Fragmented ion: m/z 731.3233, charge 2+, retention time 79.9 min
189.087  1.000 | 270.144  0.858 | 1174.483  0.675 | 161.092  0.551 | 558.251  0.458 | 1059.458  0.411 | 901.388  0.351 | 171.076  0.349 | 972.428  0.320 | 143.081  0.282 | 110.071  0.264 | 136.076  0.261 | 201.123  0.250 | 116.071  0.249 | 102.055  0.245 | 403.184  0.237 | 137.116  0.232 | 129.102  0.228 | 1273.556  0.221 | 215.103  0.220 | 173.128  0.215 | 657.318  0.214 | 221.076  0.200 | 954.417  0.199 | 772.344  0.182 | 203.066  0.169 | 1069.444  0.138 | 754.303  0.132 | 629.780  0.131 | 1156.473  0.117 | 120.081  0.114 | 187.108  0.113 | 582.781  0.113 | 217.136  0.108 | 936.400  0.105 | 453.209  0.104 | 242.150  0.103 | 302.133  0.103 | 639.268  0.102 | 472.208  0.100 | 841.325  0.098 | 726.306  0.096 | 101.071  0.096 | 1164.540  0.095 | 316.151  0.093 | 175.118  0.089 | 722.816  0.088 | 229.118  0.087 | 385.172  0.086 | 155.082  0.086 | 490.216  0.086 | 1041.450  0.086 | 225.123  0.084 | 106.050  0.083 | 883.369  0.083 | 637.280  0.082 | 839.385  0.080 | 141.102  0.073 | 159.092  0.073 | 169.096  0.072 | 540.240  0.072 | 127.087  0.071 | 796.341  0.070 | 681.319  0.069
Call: STVDSAEDVHSLDS, 0.99
Share of listed intensity explained: 72%
Bond coverage: 11 of 13
Protein: Protein HID1 (HID1, Q8IV36)
Location: 166-179
Observed mass: 1460.632 Da
Order not shown by the fragments: S1-T2, S11-L12
Identified fragments: 106.050 y1 | 221.076 y2 | 558.251 y5 | 657.318 y6 | 772.344 y7 | 901.388 y8 | 972.428 y9 | 1059.458 y10 | 1174.483 y11 | 1273.556 y12 | 637.280 y12++ | 189.087 b2 | 403.184 b4 | 490.216 b5 | 1041.450 b10 | 203.066 y2-H2O | 316.151 y3-H2O | 540.240 y5-H2O | 883.369 y8-H2O | 954.417 y9-H2O | 1156.473 y11-H2O | 171.076 b2-H2O | 270.144 b3-H2O | 385.172 b4-H2O | 472.208 b5-H2O | 161.092 a2 | 722.816 prec-NH3++ | 173.128 int. TV-CO | 187.108 int. VD-CO | 201.123 int. TV | 215.103 int. VD | 229.118 int. LD | 302.133 int. VDS | 453.209 int. HSLD | 102.055 imm E | 110.071 imm H

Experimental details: Derived from Homo sapiens. The sample: material: prostate tissue (FFPE radical prostatectomy); extract: whole cell protein extract, SAX fractionated; method: Super-SILAC spike-in reference, Q Exactive. Acquired with HCD fragmentation.